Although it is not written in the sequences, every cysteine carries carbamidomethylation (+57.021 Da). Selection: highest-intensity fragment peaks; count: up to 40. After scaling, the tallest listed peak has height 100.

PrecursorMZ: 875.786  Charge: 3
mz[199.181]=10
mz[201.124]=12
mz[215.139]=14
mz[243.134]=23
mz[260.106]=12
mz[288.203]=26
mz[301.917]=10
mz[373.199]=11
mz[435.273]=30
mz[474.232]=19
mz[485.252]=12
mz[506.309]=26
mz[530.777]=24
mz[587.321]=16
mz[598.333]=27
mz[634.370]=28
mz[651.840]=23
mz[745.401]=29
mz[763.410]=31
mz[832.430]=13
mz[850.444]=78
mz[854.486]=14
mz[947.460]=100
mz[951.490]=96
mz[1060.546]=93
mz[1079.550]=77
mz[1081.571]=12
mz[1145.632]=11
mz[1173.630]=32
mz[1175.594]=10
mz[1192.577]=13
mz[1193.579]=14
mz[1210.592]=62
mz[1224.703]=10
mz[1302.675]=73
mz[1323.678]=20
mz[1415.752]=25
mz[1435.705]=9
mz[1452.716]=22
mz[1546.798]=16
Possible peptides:
#1 NRDVLFSDLIELMQTSEQAFLR - 0.99
PTMs: none | Elemental formula: C115H185N31O37S | Calculated mass: 2624.3268 Da | Backbone bonds with an ion: 17 of 21 | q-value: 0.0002 | Organism: Homo sapiens | Residues whose order the peaks leave open: N1-V4, L21-R22
Matched peaks:
947.460	b8+
951.490	y8+
1060.546	b9+
850.444	y7+
1079.550	y9+
1302.675	b11+
1210.592	y10+
1173.630	b10+
763.410	y6+
435.273	y3+
745.401	b6+
634.370	y5+
598.333	b5+
288.203	y2+
506.309	y4+
1415.752	b12+
530.777	b9++
243.134	int. IE
651.840	b11++
1452.716	y12+
1323.678	y11+
474.232	b8++
1546.798	b13+
587.321	b10++
1193.579	y10-NH3+
215.139	int. IE-CO
832.430	b7+
1192.577	y10-H2O+
260.106	int. MQ
485.252	b4+
1145.632	a10+
373.199	b6++
1435.705	y12-NH3+

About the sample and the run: The biological source of the sample is Homo sapiens. Cleavage enzyme: trypsin. Fragmentation method: HCD.